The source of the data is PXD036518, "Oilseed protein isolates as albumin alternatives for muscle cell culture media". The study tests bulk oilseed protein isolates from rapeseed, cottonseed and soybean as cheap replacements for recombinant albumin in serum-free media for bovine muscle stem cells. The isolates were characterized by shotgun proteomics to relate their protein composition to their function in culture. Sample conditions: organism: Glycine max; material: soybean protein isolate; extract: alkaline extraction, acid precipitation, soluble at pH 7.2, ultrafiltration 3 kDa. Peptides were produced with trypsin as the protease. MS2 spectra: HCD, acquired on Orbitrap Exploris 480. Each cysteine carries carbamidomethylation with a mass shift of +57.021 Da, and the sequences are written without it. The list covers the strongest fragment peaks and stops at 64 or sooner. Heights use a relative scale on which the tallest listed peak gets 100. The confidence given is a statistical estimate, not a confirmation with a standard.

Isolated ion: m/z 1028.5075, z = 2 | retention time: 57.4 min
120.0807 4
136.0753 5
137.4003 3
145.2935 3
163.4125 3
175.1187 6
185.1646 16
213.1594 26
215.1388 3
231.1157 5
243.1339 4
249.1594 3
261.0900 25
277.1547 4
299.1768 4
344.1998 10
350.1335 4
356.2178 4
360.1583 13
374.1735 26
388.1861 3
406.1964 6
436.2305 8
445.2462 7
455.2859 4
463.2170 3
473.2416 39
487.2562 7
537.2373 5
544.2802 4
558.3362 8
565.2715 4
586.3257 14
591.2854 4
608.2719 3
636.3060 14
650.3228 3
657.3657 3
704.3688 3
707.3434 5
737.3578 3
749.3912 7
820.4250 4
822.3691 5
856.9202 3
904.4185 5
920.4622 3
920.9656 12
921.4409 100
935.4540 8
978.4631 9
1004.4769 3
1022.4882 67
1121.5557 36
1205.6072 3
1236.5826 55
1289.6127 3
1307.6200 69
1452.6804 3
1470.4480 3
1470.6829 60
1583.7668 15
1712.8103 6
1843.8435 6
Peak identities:
mz,ion
175.1187,y1
436.2305,y3
565.2715,y4
636.3060,y5
737.3578,y6
921.4409,y8
1022.4882,y9
1121.5557,y10
1236.5826,y11
1307.6200,y12
1470.6829,y13
1583.7668,y14
1712.8103,y15
1843.8435,y16
213.1594,b2
344.1998,b3
473.2416,b4
586.3257,b5
749.3912,b6
820.4250,b7
935.4540,b8
904.4185,y8-NH3
1004.4769,y9-H2O
1289.6127,y12-H2O
1452.6804,y13-H2O
185.1646,a2
445.2462,a4
215.1388,internal-EL-CO
231.1157,internal-VM
243.1339,internal-EL
249.1594,internal-LY-CO
261.0900,internal-ME
277.1547,internal-LY
350.1335,internal-YAD
360.1583,internal-VME
374.1735,internal-MEL
388.1861,internal-ELY-H2O
406.1964,internal-ELY
463.2170,internal-LYAD
537.2373,internal-MELY
120.0807,immonium F
136.0753,immonium Y
Candidate: IVMELYADVTPSTAENFR (prob. 99%)
Modified residues: none
Theoretical neutral mass: 2054.9983 Da
Share of listed intensity explained: 88%
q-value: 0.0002
Source protein: Peptidyl-prolyl cis-trans isomerase 2 (CYP2, A0A0R0H9T5)
Neutral mass: 2055.000 Da
Order not shown by the fragments: I1-V2, P11-S12, N16-F17